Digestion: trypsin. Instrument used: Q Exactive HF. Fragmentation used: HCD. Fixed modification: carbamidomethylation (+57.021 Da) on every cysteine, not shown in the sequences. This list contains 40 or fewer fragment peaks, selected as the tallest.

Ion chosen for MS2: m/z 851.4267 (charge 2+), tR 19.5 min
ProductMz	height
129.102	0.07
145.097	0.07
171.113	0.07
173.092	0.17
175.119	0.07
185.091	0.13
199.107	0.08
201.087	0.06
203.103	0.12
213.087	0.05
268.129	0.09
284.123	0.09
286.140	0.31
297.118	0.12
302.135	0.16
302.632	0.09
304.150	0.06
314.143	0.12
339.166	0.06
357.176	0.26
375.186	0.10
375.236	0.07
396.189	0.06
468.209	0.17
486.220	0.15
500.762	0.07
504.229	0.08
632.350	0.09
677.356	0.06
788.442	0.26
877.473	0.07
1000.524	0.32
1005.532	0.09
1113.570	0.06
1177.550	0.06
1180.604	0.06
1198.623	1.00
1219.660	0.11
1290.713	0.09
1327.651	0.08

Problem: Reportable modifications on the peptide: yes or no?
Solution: Modifications to report: none.

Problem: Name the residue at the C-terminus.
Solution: Arginine, symbol R.

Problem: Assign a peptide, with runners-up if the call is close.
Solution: TTTAEPTPDGVAWTVR (99%)

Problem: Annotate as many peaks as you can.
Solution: 145.097 int TA-28; 171.113 int VA; 173.092 int TA; 175.119 y1; 185.091 b2-18; 199.107 int PT; 201.087 int AE; 203.103 b2; 213.087 int PD; 284.123 int TAE-18; 286.140 b3-18; 302.135 int TAE; 304.150 b3; 357.176 b4-18; 375.186 b4; 375.236 y3; 468.209 int PTPDG; 486.220 b5-18; 500.762 y9^2; 504.229 b5; 632.350 y5; 788.442 y7; 1000.524 y9; 1180.604 y11-18; 1198.623 y11; 1327.651 y12

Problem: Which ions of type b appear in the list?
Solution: b2, b3, b4 and b5.